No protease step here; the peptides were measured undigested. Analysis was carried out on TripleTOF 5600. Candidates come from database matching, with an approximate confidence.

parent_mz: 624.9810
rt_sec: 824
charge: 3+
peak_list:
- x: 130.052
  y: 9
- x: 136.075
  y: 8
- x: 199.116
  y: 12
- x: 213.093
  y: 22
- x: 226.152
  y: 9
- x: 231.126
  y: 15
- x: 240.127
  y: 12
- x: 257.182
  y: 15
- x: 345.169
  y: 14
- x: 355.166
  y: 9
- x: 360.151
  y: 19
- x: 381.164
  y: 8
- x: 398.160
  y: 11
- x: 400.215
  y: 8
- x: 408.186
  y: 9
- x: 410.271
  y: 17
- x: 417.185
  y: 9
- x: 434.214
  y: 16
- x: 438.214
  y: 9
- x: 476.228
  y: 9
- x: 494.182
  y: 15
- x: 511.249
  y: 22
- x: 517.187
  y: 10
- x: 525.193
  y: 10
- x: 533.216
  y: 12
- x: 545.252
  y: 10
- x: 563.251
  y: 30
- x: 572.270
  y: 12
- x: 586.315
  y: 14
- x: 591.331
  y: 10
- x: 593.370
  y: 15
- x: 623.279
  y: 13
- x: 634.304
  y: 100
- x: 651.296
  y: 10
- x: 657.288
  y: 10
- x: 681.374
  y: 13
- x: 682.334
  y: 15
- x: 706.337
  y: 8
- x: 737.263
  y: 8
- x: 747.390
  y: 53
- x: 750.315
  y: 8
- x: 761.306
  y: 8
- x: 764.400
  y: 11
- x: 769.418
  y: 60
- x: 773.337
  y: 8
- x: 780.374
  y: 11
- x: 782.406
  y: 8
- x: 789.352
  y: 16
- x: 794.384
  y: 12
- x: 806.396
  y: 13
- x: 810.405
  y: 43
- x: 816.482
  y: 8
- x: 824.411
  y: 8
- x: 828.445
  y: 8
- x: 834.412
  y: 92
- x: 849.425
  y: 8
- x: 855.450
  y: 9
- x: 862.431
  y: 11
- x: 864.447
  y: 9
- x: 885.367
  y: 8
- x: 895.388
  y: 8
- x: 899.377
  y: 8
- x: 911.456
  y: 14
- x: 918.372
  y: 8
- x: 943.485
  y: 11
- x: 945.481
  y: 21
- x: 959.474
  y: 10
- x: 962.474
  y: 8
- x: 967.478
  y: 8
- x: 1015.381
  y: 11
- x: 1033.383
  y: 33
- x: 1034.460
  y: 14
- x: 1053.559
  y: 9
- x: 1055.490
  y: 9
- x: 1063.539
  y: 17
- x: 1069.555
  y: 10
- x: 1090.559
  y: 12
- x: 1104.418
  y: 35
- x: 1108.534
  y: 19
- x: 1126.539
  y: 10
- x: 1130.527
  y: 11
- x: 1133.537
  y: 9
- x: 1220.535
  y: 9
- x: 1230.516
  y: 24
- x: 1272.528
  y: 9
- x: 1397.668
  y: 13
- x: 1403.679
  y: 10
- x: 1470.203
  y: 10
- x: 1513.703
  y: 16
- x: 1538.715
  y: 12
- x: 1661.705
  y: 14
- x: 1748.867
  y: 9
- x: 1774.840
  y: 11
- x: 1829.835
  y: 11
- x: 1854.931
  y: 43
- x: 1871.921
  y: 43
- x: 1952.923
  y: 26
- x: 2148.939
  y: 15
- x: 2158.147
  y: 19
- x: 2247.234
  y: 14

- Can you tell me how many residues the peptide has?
  18 amino acid residues.

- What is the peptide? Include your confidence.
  {"KPGGNVEGATQSLAEQMR": "secure"}

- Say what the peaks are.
  226.152: b2 | 400.215: internal QSLA | 417.185: y3-17 | 434.214: y3 | 511.249: b11-18^2 | 545.252: y4-18 | 563.251: y4 | 634.304: y5 | 682.334: b7 | 747.390: y6 | 782.406: a9 | 810.405: b9 | 824.411: y16^2 | 834.412: y7 | 911.456: b10 | 945.481: y8-17 | 962.474: y8 | 1063.539: y9 | 1108.534: b12-18 | 1126.539: b12

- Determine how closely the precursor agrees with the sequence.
  By calculation the m/z is 624.9793, which means an error of +2.8 ppm.

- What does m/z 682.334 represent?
  m/z 682.334: b7, the first 7 residues (KPGGNVE), charge 1+.

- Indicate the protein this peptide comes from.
  Sequestosome-1 (SQSTM1, Q13501), residues 295 to 312.